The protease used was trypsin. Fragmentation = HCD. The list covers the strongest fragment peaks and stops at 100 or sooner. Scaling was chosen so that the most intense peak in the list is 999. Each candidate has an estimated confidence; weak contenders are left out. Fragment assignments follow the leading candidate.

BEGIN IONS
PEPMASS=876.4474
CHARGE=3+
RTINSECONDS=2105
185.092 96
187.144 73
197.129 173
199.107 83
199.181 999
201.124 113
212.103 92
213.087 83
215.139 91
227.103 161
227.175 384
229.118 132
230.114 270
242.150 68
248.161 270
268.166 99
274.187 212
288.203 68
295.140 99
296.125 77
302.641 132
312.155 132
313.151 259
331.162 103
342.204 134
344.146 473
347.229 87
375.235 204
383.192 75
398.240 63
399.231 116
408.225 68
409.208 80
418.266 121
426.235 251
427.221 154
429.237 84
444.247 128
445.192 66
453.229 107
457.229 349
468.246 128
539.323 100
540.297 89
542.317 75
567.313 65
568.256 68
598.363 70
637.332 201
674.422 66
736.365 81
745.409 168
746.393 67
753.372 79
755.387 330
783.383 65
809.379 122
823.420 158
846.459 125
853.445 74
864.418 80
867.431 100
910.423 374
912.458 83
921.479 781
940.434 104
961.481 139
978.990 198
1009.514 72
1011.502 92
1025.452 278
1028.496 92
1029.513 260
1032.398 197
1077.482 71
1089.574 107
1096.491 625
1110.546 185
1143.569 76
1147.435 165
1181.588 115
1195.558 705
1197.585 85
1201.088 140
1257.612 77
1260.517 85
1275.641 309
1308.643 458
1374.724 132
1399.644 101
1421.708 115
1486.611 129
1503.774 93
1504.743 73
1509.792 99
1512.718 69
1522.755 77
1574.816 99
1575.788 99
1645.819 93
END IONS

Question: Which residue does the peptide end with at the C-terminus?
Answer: It is lysine (K).

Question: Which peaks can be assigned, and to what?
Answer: 248.16 (y2 +TK) | 347.23 (y3 +V) | 418.27 (y4 +A) | 745.41 (y7 +PTE) | 846.46 (y8 +T) | 961.48 (y9 +D) | 1089.57 (y10 +K) | 1275.64 (y12 +GE) | 1374.72 (y13 +V) | 1503.77 (y14 +E) | 1645.82 (y16 +AA) | 823.42 (y16^2) | 921.48 (y18^2 +PV) | 978.99 (y19^2 +D) | 1029.51 (y20^2 +T) | 1143.57 (y22^2 +DL) | 1201.09 (y23^2 +D) | 1257.61 (y24^2 +L) | 227.18 (b2 +IL) | 342.20 (b3 +D) | 457.23 (b4 +D) | 201.12 (y4-17^2) | 1181.59 (b23-18^2) | 199.18 (a2) | 429.24 (a4) | 242.15 (int VAA) | 268.17 (int PVA) | 312.16 (int DPV) | 344.15 (int LDD) | 383.19 (int DPVA) | 427.22 (int LTDP) | 445.19 (int DDLT) | 468.25 (int PVAAE) | 567.31 (int PVAAEV)

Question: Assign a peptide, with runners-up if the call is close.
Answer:
* ILDDLTDPVAAEVGEKDTPTEAVTK - 99%

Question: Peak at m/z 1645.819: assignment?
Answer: Identity of m/z 1645.819: y16 - the last 16 residues (AAEVGEKDTPTEAVTK), charge 1+.